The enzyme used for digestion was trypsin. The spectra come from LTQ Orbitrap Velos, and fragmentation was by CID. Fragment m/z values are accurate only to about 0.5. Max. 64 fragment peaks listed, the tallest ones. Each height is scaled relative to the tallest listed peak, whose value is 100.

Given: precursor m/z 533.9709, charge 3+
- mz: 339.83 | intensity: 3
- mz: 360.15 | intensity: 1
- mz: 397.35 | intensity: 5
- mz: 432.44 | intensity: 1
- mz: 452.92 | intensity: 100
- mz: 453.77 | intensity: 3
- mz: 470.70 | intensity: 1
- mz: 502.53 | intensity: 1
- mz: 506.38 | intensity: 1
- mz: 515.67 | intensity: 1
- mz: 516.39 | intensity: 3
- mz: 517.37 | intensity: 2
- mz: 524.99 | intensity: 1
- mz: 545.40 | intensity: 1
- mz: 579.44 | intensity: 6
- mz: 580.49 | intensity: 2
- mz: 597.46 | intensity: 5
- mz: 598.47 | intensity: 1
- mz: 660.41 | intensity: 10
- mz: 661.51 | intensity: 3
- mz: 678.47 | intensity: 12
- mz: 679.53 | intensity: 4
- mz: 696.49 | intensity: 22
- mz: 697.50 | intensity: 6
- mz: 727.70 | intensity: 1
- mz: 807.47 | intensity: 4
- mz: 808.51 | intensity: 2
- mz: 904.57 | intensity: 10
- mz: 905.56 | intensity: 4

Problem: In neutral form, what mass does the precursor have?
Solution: The expression (m/z − 1.00728) × 3 evaluates to 1598.891 Da.

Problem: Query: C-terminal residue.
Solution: Lysine [K].

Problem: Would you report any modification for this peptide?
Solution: Modifications to report: none.

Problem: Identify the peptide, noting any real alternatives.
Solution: VPVTLSVPFDLDGLK (confidence 99%)

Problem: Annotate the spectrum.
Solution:
660.41,y(6)
807.47,y(7) +F
904.57,y(8) +P
452.92,y(8) 2+
397.35,b(4)
597.46,b(6) +LS
696.49,b(7) +V
579.44,b(6)-H2O
678.47,b(7)-H2O
339.83,b(7)-H2O 2+
580.49,b(6)-H2O isotope
598.47,b(6) isotope
661.51,y(6) isotope
679.53,b(7)-H2O isotope
697.50,b(7) isotope
808.51,y(7) isotope
905.56,y(8) isotope

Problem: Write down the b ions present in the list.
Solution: b4, b6 and b7.

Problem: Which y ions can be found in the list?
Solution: y6, y7 and y8.